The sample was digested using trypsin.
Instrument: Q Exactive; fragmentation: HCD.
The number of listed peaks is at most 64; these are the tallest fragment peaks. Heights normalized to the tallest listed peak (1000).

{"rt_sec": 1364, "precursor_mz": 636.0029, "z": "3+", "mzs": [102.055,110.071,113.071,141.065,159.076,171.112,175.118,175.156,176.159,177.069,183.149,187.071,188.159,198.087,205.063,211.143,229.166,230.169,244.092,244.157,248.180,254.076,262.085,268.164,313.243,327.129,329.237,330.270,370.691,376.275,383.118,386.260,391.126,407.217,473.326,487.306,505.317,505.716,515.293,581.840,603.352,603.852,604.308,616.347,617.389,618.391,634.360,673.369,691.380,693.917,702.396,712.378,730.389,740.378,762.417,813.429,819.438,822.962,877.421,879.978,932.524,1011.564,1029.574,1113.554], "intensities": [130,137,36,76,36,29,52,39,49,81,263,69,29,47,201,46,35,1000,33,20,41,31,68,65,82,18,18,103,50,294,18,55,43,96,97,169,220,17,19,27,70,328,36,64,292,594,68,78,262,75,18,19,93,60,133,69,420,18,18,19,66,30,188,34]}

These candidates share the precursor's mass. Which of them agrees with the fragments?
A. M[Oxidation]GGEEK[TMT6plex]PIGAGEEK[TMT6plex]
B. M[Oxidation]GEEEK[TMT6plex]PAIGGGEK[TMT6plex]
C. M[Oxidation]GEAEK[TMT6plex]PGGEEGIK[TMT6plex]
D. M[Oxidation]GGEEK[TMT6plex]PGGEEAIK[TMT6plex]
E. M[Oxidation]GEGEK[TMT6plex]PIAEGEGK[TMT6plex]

A = M[Oxidation]GGEEK[TMT6plex]PIGAGEEK[TMT6plex]. Totals of matched b and y ions: 16 for A, 4 for B, 3 for C, 11 for D and 10 for E.

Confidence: secure
Fragment matches: whole tag at 230.169, y6 at 819.438, y1 at 376.275, y4 at 691.380, y2 at 505.317, b2 at 205.063, y8 at 1029.574, y2-H2O at 487.306, y5 at 762.417, immonium E at 102.055, a2 at 177.069, y4-H2O at 673.369, b2-CH4SO at 141.065, y9 2+ at 693.917, b6-CH4SO at 813.429, y3 at 634.360, b3 at 262.085, y7 at 932.524, internal-PIG at 268.164, y3-H2O at 616.347, b3-CH4SO at 198.087, b4 at 391.126, internal-GGE at 244.092, y8-H2O at 1011.564, y2-H2O 2+ at 244.157, y8 2+ at 515.293, y13 2+ at 879.978, b4-CH4SO at 327.129, b6 at 877.421, y11 2+ at 822.962